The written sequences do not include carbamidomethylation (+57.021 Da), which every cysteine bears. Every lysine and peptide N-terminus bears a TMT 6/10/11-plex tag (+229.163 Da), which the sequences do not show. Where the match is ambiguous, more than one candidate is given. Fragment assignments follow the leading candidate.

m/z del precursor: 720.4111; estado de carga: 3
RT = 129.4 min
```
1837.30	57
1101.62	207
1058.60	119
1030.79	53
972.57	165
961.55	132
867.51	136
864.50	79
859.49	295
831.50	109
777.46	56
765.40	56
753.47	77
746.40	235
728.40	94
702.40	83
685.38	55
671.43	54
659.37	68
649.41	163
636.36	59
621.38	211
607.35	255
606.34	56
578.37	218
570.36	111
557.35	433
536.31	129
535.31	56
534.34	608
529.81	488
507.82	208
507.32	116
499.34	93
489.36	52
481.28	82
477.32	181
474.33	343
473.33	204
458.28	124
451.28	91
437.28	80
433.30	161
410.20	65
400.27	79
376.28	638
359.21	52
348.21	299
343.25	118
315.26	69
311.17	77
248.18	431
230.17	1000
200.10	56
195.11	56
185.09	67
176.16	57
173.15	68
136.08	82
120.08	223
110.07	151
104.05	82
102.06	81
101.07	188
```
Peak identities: 376.28 = y1, 477.32 = y2, 578.37 = y3, 649.41 = y4, 777.46 = y5, 864.50 = y6, 961.55 = y7, 481.28 = y7²⁺, 1058.60 = y8, 529.81 = y8²⁺, 343.25 = b1, 400.27 = b2, 499.34 = b3, 659.37 = b4, 746.40 = b5, 859.49 = b6, 972.57 = b7, 1101.62 = b8, 728.40 = b5-H2O, 315.26 = a1, 831.50 = a6, 410.20 = int PPSQ, 101.07 = immonium Q, 102.06 = immonium E, 230.17 = intact tag
Peptide call: IGVCSLLEPPSQATTK
Reliability: near certain, 99%
Competing matches: none close
PTMs: only the fixed ones
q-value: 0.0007
Protein match: WD repeat-containing protein 81 (Wdr81, Q5ND34)
Position in protein: 1884-1899
Species: Mus musculus

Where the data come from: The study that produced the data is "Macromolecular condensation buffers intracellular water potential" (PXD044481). The sample was obtained from Mus musculus. The digest was prepared with trypsin. Instrument and fragmentation method: Q Exactive, HCD.